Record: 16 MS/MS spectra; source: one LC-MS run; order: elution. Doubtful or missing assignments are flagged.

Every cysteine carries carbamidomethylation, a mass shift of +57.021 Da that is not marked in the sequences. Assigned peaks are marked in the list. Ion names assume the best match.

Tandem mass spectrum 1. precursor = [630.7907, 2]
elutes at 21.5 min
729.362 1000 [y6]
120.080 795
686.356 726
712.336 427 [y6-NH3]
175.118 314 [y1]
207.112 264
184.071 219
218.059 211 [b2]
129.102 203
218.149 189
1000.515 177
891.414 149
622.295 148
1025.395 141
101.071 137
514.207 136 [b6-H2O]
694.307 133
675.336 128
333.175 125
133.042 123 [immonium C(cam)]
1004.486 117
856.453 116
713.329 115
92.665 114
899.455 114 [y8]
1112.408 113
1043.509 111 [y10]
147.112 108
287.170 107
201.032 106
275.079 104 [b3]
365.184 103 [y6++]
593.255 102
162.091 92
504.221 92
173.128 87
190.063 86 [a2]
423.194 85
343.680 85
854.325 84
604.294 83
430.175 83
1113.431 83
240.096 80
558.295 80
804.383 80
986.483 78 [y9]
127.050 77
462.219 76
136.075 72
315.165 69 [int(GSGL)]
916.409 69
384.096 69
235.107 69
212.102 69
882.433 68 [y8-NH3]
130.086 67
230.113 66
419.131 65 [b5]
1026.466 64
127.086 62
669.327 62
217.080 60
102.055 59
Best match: GCGSGLPGK[Carbamyl]NDR
Conf.: 85%
Chemical formula: C48H81N19O19S | Intensity explained: 32% | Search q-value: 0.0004 | From protein: Ly6/PLAUR domain-containing protein 3 (LYPD3, O95274)

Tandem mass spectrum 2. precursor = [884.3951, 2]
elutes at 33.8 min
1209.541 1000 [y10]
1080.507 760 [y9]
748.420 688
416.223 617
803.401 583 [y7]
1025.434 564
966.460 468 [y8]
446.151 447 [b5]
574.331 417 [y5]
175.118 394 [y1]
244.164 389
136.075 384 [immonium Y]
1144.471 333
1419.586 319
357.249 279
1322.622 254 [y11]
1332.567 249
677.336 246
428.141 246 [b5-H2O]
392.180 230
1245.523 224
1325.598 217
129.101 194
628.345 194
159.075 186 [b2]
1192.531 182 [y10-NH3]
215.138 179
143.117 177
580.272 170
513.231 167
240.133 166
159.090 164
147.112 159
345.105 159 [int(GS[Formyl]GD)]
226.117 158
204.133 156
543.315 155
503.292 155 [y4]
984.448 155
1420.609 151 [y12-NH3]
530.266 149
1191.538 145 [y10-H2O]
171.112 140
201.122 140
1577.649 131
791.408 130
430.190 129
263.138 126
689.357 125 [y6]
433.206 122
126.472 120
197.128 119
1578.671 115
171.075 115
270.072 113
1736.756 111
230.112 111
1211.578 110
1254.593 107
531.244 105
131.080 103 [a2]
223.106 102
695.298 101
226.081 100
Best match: TGS[Formyl]GDIENYNDATQVR
Conf.: 75%
Next best: T[Formyl]GSGDIENYNDATQVR [5%]
Too few site-determining ions to place the modification firmly.

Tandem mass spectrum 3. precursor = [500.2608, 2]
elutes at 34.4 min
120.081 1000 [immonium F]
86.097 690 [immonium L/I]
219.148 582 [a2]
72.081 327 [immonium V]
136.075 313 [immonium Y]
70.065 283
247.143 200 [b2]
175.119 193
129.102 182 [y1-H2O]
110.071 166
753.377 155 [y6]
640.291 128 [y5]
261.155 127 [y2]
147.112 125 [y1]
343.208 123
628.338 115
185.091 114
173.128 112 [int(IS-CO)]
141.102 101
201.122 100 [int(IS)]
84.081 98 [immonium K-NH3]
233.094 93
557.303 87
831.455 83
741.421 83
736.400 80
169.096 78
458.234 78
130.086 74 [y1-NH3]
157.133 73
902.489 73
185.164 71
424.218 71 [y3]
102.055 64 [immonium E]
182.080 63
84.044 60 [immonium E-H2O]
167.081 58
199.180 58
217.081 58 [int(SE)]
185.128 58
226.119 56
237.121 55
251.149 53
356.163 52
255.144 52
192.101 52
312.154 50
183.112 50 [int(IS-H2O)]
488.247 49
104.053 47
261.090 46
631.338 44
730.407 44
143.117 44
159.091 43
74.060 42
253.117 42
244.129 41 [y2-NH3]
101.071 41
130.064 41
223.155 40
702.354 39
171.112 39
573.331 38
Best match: FVISEYNK
Conf.: 80%

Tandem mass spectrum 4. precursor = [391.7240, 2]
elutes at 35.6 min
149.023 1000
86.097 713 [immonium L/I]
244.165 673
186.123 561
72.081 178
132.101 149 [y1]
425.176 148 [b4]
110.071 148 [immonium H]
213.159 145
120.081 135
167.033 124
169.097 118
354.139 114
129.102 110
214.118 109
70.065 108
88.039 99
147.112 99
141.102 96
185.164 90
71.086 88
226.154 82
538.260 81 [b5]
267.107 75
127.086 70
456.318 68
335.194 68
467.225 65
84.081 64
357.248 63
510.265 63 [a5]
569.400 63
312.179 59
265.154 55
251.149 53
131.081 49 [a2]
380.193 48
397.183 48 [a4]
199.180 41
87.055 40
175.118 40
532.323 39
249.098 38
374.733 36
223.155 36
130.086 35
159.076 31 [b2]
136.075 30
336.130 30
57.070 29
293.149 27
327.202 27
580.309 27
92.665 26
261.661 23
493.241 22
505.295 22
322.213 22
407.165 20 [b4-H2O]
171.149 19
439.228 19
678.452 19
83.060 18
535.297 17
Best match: ASEHILL
Conf.: 30%

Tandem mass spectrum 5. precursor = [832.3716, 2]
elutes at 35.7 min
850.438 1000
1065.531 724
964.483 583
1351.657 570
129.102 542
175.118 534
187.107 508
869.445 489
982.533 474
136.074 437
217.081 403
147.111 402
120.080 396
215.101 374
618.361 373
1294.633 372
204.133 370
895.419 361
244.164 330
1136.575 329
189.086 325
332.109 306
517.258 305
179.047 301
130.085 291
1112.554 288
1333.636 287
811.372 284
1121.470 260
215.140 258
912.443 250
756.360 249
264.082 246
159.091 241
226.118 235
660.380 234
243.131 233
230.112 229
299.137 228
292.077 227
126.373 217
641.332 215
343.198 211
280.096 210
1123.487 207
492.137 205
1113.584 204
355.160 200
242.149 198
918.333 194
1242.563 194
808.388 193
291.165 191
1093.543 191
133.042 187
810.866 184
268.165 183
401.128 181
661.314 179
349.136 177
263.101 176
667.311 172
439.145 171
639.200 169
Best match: no confident match

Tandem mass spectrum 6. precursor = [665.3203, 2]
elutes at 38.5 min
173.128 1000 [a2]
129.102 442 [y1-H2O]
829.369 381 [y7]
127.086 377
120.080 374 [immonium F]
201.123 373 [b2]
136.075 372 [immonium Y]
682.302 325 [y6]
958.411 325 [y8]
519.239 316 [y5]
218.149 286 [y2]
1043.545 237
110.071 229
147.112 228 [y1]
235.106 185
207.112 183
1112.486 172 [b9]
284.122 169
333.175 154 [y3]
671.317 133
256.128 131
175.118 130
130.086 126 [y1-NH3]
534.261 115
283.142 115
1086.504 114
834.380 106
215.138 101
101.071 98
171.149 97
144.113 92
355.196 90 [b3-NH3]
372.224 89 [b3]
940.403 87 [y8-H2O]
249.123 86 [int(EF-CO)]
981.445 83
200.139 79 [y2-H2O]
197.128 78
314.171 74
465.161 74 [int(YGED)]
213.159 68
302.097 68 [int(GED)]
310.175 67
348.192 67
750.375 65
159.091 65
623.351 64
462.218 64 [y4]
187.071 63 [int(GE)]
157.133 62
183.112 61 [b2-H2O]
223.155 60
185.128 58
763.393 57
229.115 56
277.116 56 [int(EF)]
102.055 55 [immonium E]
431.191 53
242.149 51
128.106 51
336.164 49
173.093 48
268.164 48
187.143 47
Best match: SLK[Carbamyl]EFYGEDAK
Conf.: 65%
Next best: [Carbamyl]-SLKEFYGEDAK [20%]
Too few site-determining ions to place the modification firmly.
From protein: Aldehyde dehydrogenase, dimeric NADP-preferring (ALDH3A1, P30838)

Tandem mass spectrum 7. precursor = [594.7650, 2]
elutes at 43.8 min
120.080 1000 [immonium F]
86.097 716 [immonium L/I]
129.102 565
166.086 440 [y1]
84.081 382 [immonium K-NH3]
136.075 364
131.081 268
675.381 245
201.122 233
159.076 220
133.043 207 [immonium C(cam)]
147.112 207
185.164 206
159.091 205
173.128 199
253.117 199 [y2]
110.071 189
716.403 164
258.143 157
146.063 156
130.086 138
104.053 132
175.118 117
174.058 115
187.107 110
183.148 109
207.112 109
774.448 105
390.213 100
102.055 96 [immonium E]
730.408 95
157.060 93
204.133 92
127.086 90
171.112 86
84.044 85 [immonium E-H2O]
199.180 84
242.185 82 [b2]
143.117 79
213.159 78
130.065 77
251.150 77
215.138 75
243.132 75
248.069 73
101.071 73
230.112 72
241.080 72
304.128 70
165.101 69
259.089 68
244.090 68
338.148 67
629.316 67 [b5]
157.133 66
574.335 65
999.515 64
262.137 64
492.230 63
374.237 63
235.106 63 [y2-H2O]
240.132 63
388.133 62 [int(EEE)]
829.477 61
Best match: LKEEEFCSF
Conf.: 60%

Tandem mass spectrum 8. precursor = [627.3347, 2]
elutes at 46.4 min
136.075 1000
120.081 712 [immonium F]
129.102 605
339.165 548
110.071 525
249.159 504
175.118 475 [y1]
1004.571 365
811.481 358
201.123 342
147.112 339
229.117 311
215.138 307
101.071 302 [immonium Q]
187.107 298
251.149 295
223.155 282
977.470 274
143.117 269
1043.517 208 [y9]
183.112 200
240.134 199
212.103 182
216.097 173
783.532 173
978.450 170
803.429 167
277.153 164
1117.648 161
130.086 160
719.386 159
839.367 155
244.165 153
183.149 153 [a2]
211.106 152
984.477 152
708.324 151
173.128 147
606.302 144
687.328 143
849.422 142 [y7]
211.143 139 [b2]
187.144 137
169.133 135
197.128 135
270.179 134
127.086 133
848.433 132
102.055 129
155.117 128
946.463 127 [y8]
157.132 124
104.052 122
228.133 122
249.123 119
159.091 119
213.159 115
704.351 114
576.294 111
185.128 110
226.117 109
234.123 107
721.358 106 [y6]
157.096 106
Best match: PLPPQIFNGDR
Conf.: 80%

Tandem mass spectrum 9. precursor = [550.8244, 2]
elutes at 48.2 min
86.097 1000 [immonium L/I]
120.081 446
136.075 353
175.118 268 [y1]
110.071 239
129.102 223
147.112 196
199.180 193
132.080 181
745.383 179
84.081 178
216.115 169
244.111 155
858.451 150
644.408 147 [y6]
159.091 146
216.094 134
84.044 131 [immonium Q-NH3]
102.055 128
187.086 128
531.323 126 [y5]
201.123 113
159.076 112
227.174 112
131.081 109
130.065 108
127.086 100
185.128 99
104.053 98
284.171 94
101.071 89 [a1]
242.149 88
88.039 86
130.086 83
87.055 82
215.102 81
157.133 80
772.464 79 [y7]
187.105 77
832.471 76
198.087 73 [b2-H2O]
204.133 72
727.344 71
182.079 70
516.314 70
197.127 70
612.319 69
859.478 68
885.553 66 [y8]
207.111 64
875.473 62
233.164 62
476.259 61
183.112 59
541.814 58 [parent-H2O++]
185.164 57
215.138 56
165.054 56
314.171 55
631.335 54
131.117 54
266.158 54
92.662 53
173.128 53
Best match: QSLQLSIGVR
Conf.: 90%
Chemical formula: C47H85N15O15 | Intensity explained: 25% | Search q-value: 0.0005 | From protein: Desmoglein-1 (DSG1, Q02413)

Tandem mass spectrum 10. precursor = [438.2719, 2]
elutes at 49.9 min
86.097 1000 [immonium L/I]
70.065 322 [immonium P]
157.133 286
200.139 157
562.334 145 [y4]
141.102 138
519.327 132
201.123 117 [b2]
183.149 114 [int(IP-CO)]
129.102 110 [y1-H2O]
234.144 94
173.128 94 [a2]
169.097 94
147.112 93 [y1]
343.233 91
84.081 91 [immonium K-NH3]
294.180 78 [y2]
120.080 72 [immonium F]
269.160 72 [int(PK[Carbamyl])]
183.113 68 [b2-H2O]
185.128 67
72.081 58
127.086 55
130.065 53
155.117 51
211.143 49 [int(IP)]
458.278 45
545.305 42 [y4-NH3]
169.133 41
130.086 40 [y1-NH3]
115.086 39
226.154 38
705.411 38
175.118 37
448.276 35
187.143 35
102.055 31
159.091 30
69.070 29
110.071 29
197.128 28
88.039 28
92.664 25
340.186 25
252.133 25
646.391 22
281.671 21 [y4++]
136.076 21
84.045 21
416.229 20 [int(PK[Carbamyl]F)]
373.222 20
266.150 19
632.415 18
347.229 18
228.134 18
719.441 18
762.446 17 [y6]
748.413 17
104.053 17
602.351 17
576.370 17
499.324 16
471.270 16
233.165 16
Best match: LSIPK[Carbamyl]FK
Conf.: 90%
Chemical formula: C42H70N10O10 | Intensity explained: 55% | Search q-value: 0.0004 | From protein: Serpin B5 (SERPINB5, P36952)

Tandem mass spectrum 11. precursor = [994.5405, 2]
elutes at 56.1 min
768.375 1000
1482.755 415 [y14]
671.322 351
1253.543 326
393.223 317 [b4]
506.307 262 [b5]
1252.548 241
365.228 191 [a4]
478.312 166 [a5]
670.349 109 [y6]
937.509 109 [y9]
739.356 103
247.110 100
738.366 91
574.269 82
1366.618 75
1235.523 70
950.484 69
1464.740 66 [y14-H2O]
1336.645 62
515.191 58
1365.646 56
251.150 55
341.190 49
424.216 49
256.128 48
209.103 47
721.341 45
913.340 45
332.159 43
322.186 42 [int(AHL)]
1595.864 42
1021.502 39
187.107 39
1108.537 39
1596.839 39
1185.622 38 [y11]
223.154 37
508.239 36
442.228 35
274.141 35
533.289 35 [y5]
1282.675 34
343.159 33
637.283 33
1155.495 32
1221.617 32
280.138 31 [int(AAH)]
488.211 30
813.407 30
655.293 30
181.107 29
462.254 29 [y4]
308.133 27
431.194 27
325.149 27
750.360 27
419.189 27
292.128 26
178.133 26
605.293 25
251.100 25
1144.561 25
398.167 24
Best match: LAAHLPAEFTPAVHASLDK
Conf.: 80%

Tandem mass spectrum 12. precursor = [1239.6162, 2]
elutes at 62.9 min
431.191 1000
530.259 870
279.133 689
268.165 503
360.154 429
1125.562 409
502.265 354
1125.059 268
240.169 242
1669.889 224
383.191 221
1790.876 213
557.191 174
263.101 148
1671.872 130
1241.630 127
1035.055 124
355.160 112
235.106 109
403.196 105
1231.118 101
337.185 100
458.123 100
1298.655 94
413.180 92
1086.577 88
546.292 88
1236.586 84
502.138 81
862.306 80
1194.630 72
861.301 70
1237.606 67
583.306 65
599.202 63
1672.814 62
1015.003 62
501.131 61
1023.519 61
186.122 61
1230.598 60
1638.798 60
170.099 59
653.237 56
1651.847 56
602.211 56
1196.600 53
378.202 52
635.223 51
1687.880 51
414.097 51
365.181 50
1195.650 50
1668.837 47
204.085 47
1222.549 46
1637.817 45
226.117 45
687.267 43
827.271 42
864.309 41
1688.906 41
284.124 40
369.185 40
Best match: no reliable match

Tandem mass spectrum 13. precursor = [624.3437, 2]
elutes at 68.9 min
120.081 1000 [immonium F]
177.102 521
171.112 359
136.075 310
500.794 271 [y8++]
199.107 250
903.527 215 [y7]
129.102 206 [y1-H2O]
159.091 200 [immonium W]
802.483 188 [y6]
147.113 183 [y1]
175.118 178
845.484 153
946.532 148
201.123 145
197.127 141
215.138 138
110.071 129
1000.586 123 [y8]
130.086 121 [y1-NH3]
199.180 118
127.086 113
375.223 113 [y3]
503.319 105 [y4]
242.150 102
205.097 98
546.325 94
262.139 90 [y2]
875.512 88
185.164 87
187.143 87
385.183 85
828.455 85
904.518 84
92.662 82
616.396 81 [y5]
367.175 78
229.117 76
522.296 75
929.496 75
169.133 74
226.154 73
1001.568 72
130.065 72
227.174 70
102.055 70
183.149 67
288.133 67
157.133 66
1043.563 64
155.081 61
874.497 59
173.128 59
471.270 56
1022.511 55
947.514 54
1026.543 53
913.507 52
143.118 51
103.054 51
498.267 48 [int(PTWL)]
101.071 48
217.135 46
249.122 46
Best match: [Carbamyl]-GFPTWLKLDK
Conf.: 60%
Next best: GFPTWLK[Carbamyl]LDK [20%]
Too few site-determining ions to place the modification firmly.

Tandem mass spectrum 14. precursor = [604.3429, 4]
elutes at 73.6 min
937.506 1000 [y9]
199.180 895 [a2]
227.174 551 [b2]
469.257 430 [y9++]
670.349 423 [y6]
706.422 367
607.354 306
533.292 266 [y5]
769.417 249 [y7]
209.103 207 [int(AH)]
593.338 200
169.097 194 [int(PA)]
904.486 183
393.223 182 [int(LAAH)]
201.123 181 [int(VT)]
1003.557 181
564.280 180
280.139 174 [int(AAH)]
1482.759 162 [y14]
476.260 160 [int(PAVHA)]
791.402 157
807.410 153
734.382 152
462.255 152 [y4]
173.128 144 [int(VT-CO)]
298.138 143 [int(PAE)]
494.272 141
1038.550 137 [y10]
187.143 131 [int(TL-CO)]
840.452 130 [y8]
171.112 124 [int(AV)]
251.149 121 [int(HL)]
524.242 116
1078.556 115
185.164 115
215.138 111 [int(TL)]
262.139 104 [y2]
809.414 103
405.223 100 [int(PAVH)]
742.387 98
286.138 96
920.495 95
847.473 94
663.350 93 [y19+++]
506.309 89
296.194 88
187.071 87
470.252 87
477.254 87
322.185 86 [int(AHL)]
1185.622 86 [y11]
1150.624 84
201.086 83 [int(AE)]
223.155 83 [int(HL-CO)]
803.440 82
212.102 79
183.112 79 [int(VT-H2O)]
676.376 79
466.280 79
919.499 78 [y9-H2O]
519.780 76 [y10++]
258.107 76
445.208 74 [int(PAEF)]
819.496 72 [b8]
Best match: LLVTLAAHLPAEFTPAVHASLDK
Conf.: 99%
Chemical formula: C112H180N28O31 | Intensity explained: 66% | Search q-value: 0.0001 | From protein: Hemoglobin subunit alpha (HBA1, P69905)

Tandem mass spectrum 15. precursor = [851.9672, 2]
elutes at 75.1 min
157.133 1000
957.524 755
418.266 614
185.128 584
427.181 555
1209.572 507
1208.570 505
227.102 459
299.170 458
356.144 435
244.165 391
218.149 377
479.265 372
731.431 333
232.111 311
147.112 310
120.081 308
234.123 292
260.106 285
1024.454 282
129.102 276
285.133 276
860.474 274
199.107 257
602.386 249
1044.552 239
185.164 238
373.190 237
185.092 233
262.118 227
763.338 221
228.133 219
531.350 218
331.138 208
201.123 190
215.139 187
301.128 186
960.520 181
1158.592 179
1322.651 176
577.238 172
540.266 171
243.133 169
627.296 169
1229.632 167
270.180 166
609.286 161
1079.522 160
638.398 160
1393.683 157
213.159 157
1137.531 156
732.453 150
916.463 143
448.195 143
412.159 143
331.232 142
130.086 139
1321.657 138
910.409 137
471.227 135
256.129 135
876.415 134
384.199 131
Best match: unassigned

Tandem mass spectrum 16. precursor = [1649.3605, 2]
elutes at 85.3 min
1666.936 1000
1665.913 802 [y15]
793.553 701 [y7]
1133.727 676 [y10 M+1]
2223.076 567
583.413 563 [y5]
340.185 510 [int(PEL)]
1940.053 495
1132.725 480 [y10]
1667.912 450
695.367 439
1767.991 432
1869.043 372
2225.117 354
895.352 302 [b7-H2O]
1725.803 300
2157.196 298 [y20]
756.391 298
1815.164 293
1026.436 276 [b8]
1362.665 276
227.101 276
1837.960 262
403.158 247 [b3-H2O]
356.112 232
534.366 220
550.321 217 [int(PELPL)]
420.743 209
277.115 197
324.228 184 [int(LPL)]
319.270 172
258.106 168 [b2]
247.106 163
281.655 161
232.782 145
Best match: EQYESFEIIAFATTPDGYTPELPLPLIIK picked at isotope +2
Conf.: 90%
Chemical formula: C156H235N31O47 | Intensity explained: 43% | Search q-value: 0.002 | From protein: Desmocollin-2 (DSC2, Q02487)

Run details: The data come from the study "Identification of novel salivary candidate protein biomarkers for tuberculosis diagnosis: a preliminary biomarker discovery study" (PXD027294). The sample comes from Homo sapiens. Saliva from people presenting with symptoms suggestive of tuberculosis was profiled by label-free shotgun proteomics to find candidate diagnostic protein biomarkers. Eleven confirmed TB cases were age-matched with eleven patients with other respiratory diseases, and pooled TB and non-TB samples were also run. Sample details: material: saliva. Peptides were produced with trypsin as the protease. These are HCD spectra acquired on Q Exactive.